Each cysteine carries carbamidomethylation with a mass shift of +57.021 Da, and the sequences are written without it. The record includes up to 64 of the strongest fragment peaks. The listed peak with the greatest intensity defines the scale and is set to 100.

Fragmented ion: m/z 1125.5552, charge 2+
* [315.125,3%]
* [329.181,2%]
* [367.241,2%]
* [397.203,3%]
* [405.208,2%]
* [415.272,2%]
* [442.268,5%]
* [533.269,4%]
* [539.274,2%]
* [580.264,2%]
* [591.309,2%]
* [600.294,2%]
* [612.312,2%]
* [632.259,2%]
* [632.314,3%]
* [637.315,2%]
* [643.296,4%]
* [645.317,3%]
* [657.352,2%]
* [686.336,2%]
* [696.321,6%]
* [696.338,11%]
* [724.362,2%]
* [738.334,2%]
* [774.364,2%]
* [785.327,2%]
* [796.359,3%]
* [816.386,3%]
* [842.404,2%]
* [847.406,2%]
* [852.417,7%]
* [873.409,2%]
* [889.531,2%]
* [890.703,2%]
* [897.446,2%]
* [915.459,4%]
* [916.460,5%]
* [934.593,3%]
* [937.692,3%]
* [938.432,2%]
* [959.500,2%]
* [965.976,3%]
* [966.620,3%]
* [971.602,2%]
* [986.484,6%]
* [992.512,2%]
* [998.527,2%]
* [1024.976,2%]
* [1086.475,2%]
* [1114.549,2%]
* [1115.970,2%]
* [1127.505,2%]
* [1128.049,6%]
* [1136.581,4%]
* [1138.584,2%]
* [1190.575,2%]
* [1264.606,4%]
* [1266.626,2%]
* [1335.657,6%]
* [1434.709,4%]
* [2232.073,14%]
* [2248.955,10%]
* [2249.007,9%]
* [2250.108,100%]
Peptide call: LSGLADQMVAQGNLGVYQETR (prob. 0.99)
Chemical formula: C95H156N28O33S
Monoisotopic mass: 2249.1110 Da
Error: -6.7 ppm
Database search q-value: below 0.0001
Species: Bos taurus
Observed mass: 2249.096 Da
Stretches of unproven order: L1-A5, Q7-M8, G12-L14, G15-V16, E19-R21
Ions assigned:
ion	m/z
prec	2250.108
y5	696.338
y7	852.417
y12	1335.657
b10	986.484
b5	442.268
y4	533.269
y13	1434.709
y11	1264.606
b9	915.459
y10	1136.581
b8	816.386
b11	1114.549
y3	405.208
b6-18	539.274
y15(2+)	847.406
internal SGLA	329.181
b9-18	897.446

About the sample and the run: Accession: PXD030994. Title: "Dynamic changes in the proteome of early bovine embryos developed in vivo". Sample species: Bos taurus. The proteins were cleaved with trypsin. Spectra from timsTOF Pro.